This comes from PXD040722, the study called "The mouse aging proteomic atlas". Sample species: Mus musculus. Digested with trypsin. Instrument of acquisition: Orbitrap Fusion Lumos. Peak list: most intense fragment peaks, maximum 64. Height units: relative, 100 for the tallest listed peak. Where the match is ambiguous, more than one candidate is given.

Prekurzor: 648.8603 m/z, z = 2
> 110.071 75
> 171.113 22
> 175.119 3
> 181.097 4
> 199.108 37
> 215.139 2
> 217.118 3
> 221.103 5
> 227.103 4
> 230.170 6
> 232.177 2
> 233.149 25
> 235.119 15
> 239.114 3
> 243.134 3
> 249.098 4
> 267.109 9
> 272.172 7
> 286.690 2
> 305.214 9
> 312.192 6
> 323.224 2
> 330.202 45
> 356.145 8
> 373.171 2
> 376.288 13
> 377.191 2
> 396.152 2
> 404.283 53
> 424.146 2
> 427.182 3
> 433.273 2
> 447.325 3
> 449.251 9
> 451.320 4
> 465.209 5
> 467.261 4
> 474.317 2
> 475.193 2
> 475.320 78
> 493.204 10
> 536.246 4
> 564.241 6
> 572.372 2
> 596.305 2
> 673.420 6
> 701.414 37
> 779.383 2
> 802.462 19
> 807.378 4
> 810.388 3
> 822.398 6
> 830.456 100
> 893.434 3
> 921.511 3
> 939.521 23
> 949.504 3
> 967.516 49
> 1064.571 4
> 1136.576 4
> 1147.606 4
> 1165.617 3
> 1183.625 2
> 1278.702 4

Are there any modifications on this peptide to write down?
Yes. Present: a TMTpro tag on the N-terminus.

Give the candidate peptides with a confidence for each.
(+304.21)-VAPEEHPTL, 0.99

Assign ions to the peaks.
830.456  b5
475.320  b2
110.071  imm. H
404.283  b1
967.516  b6
330.202  y3
199.108  int PT
701.414  b4
233.149  y2
939.521  a6
171.113  int PT-CO
802.462  a5
235.119  int HP
376.288  a1
493.204  int PEEH
267.109  int EH
449.251  y4-H2O
305.214  whole tag
356.145  int PEE
822.398  y7
673.420  a4
312.192  y3-H2O
465.209  int EHPT
181.097  int PT-H2O
1147.606  b8-H2O
467.261  y4
227.103  int PE
249.098  int EH-H2O
1064.571  b7
949.504  b6-H2O
893.434  y8
447.325  a2
1165.617  b8
239.114  int EH-CO
427.182  int APEE
396.152  int EEH
215.139  y2-H2O
572.372  b3
596.305  y5

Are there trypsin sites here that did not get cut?
It has none.

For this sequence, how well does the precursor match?
Calculated m/z: 648.8596; error: +1.1 ppm.

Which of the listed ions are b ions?
b1, b2, b3, b4, b5, b6, b7 and b8.